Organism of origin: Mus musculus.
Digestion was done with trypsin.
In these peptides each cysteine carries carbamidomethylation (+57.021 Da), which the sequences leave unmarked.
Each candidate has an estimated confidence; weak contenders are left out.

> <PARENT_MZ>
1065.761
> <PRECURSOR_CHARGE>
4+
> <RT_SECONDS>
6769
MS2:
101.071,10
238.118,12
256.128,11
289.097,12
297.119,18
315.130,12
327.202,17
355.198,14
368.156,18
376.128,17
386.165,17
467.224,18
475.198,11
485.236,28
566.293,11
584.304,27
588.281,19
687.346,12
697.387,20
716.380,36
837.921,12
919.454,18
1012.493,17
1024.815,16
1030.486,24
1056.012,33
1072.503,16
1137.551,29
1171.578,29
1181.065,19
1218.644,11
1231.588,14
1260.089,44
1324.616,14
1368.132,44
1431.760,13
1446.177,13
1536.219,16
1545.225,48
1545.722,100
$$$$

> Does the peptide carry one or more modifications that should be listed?
No modification to report.

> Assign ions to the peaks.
{"y11": 1218.644, "y13 +GR": 1431.760, "y13^2+": 716.380, "y15^2+ +QD": 837.921, "y16^2+ +Y": 919.454, "y17^2+ +W": 1012.493, "y18^2+ +S": 1056.012, "y19^2+ +Y": 1137.551, "y20^2+ +S": 1181.065, "y21^2+ +T": 1231.588, "y22^2+ +G": 1260.089, "y23^2+ +E": 1324.616, "y24^2+ +S": 1368.132, "y26^2+ +GV": 1446.177, "y28^2+ +PT": 1545.225, "y28^3+": 1030.486, "b3 +EGQ": 315.130, "b4 +A": 386.165, "b5 +V": 485.236, "b6 +V": 584.304, "b7 +L": 697.387, "b10 +SCQ": 1072.503, "b11 +V": 1171.578, "y28-H2O^2+": 1536.219, "b3-H2O": 297.119, "b4-H2O": 368.156, "b5-H2O": 467.224, "b6-H2O": 566.293, "int PTG-H2O": 238.118, "int PTG": 256.128, "int CQ": 289.097, "int VPTG": 355.198, "int SCQ": 376.128, "int SCQV": 475.198, "immonium Q": 101.071, "y28^2+ iso1": 1545.722}

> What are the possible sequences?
{"EGQAVVLSCQVPTGVSEGTSYSWYQDGRPLQESTSSTLR": 0.99}

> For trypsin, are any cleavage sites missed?
No site was missed.

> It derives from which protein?
Sialoadhesin (Siglec1, Q62230), residues 904 to 942.